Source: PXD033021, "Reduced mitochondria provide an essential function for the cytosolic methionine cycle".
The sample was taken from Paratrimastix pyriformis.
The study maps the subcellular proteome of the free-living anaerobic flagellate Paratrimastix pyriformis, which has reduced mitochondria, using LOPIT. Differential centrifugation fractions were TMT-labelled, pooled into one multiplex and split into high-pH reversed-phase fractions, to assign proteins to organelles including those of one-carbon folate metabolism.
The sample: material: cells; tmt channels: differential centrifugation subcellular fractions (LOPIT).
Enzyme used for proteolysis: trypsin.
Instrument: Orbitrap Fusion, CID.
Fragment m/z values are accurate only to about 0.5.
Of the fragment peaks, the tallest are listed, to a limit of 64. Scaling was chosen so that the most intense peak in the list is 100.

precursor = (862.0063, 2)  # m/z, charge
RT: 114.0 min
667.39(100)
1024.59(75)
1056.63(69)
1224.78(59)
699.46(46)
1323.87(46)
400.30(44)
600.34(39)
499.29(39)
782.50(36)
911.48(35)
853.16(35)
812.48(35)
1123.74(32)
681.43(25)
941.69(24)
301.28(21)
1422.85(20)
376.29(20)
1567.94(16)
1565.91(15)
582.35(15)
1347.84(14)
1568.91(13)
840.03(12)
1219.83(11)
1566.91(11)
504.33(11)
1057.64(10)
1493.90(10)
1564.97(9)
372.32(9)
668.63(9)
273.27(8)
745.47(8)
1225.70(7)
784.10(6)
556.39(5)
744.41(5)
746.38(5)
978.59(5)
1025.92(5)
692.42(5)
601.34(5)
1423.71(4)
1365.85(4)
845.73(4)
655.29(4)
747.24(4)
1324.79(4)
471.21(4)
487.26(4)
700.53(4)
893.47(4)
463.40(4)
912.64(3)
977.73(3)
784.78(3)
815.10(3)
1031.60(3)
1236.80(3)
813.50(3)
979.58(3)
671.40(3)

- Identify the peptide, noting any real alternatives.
  (tmt)-AVVTVLEDYQK(tmt) (very high)

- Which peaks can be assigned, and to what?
  m/z 376.29: y_1
m/z 504.33: y_2
m/z 667.39: y_3
m/z 782.50: y_4
m/z 911.48: y_5
m/z 1024.59: y_6
m/z 1123.74: y_7
m/z 1224.78: y_8
m/z 1323.87: y_9
m/z 1422.85: y_10
m/z 301.28: b_1
m/z 400.30: b_2
m/z 499.29: b_3
m/z 600.34: b_4
m/z 699.46: b_5
m/z 812.48: b_6
m/z 941.69: b_7
m/z 1056.63: b_8
m/z 1219.83: b_9
m/z 1347.84: b_10
m/z 487.26: y_2-NH3
m/z 893.47: y_5-H2O
m/z 582.35: b_4-H2O
m/z 681.43: b_5-H2O
m/z 273.27: a_1
m/z 372.32: a_2
m/z 853.16: prec-H2O 2+
m/z 601.34: b_4 13C
m/z 700.53: b_5 13C
m/z 813.50: b_6 13C
m/z 912.64: y_5 13C
m/z 1057.64: b_8 13C
m/z 1225.70: y_8 13C
m/z 1324.79: y_9 13C
m/z 1423.71: y_10 13C

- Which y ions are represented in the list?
  y1, y2, y3, y4, y5, y6, y7, y8, y9 and y10.